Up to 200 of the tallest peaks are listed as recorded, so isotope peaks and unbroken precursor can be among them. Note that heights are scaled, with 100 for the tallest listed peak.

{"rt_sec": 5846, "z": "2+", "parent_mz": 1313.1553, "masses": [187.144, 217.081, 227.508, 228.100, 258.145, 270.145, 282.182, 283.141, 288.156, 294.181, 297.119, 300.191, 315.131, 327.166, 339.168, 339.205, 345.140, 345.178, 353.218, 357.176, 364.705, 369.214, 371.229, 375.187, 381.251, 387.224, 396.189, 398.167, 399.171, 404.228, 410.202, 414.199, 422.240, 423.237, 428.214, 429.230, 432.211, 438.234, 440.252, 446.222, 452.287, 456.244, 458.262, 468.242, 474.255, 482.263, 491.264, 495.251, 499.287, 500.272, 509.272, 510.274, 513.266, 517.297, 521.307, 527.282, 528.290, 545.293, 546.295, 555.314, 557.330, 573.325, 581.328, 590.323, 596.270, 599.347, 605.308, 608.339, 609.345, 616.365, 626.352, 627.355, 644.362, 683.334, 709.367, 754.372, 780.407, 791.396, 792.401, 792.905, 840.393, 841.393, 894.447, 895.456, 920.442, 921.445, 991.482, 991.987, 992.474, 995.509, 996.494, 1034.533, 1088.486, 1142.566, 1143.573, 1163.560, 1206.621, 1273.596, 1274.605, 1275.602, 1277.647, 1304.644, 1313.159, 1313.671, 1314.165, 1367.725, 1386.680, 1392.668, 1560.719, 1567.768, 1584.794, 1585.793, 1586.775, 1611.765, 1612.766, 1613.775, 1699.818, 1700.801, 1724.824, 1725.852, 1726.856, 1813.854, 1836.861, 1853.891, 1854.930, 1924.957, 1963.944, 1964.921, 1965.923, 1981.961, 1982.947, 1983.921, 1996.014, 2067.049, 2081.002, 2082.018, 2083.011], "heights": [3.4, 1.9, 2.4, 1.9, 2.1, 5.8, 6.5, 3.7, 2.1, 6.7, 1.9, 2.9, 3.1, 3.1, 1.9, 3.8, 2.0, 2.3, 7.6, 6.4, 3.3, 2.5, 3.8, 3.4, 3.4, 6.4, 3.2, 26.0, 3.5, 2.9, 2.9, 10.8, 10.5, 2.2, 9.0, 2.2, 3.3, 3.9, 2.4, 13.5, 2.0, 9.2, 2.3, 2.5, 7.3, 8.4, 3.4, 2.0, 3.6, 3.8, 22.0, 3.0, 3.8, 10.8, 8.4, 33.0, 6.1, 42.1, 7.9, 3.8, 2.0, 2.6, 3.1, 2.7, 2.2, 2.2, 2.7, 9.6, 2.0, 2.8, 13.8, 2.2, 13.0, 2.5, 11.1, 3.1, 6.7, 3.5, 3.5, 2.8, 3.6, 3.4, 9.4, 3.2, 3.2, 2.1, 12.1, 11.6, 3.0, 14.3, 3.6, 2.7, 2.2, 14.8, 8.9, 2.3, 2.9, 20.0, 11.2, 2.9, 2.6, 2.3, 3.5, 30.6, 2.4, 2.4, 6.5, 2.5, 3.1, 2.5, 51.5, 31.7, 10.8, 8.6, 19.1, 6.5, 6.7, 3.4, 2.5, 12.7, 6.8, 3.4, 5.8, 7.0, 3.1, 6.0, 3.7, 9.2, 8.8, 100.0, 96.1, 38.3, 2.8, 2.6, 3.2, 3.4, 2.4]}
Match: VASSSLVPANDPTLMFTNAGMVQFK (99%)
Chemical formula: C116H185N29O36S2; Precursor mass error: -0.7 ppm; Share of listed intensity explained: 55%; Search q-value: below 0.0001; Source protein: Alanine--tRNA ligase (alaS, Q1D084); Residues the ladder does not order: V1-S3, P8-A9, P12-T13, G20-M21, F24-K25
What each peak is: 258.15 (b3), 270.15 (internal-SSL-H2O), 282.18 (internal-SLV-H2O), 283.14 (internal-PAN), 288.16 (internal-SSL), 294.18 (y2), 300.19 (internal-SLV), 327.17 (b4-H2O), 345.18 (b4), 375.19 (internal-SSSL), 381.25 (internal-LVPA), 387.22 (internal-SSLV), 398.17 (internal-PAND), 399.17 (internal-PAND iso1), 404.23 (y3-H2O), 414.20 (b5-H2O), 422.24 (y3), 432.21 (b5), 517.30 (a6), 521.31 (y4), 527.28 (b6-H2O), 528.29 (b6-H2O iso1), 545.29 (b6), 546.30 (b6 iso1), 596.27 (internal-PANDPT), 616.37 (a7), 626.35 (b7-H2O), 627.36 (b7-H2O iso1), 644.36 (b7), 709.37 (y6), 780.41 (y7), 894.45 (y8), 895.46 (y8 iso1), 991.48 (y18++), 991.99 (y18++ iso1), 995.51 (y9), 1142.57 (y10), 1143.57 (y10 iso1), 1273.60 (y11), 1274.61 (y11 iso1), 1275.60 (y11 iso2), 1304.64 (prec-NH3++), 1313.16 (prec++), 1386.68 (y12), 1567.77 (y14-NH3), 1584.79 (y14), 1585.79 (y14 iso1), 1699.82 (y15), 1813.85 (y16), 1963.94 (y18-H2O), 1964.92 (y18-NH3), 1965.92 (y18-NH3 iso1), 1981.96 (y18), 2081.00 (y19), 2082.02 (y19 iso1), 2083.01 (y19 iso2)

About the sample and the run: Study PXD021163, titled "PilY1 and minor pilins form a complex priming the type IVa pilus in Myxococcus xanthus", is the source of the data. Sample source (organism): Myxococcus xanthus DK 1622. Sample details: strain: DK1622 derivative. Digestion enzyme: trypsin. What were the spectra measured on? Q Exactive.